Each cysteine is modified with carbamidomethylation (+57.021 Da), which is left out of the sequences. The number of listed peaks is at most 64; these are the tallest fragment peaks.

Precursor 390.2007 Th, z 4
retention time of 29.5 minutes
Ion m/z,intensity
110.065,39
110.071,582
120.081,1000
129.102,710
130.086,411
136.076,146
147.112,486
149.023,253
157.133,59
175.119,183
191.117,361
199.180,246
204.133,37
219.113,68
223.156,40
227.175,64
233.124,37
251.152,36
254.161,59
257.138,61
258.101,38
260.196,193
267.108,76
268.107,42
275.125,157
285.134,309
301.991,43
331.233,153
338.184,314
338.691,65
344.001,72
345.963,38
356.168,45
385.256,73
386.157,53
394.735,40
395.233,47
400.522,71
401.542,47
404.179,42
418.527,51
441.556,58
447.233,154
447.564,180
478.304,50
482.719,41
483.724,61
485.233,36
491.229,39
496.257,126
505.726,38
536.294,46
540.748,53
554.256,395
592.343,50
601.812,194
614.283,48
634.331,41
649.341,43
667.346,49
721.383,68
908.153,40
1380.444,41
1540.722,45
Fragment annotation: 147.112 y1; 260.196 y2; 331.233 y3; 478.304 y4; 592.343 y5; 721.383 y6; 601.812 y10^2; 401.542 y10^3; 447.233 y11^3; 496.257 y12^3; 219.113 b2; 356.168 b3; 483.724 b8^2; 540.748 b9^2; 614.283 b10^2; 129.102 y1-H2O; 130.086 y1-NH3; 191.117 a2; 257.138 int. FH-CO; 267.108 int. HE; 275.125 int. HH; 285.134 int. FH; 110.071 imm(H); 120.081 imm(F); 447.564 y11^3 M+1
Assignment: AFHHESKENFALK (prob. 99%)
Modifications: none
Molecular formula: C71H104N20O20
Monoisotopic mass: 1556.7736 Da
Precursor mass error: +0.1 ppm
Protein match: Hyaluronan mediated motility receptor (HMMR, O75330)
Organism: Homo sapiens
Precursor neutral mass: 1556.774 Da

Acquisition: Sample: Homo sapiens. Cleaved with trypsin. Fragmentation by HCD.